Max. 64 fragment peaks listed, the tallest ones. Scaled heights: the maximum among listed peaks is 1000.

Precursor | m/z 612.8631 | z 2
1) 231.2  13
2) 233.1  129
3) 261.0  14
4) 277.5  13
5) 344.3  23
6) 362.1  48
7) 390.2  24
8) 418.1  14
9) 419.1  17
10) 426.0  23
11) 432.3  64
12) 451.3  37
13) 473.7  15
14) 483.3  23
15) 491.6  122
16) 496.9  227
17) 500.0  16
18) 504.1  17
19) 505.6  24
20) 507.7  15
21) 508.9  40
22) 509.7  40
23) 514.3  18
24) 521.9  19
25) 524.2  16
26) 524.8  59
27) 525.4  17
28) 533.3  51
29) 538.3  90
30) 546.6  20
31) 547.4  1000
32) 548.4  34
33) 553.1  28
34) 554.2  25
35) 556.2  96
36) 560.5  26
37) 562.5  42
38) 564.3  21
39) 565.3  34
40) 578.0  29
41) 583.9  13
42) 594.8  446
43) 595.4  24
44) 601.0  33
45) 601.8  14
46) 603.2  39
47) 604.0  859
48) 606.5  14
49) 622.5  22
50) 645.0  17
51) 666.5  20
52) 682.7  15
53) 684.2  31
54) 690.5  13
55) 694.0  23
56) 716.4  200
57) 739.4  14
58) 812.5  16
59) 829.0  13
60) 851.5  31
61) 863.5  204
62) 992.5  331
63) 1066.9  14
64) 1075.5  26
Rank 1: [TMTpro]-NAILFETI
Probability: 98%
Alternatives: n/a
Calculated mass: 1223.7086 Da; Bond coverage: 4 of 7; Stretches of unproven order: N1-I3, T7-I8
Fragment ions: 233.1 y2, 362.1 y3, 603.2 b3, 716.4 b4, 863.5 b5, 992.5 b6, 1075.5 b7-H2O, 604.0 parent-H2O++

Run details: Species of origin: Mus musculus. Proteins were digested with trypsin. The instrument in this experiment was Orbitrap Eclipse; ions were fragmented by CID. Expect fragment mass errors of up to 0.5 m/z.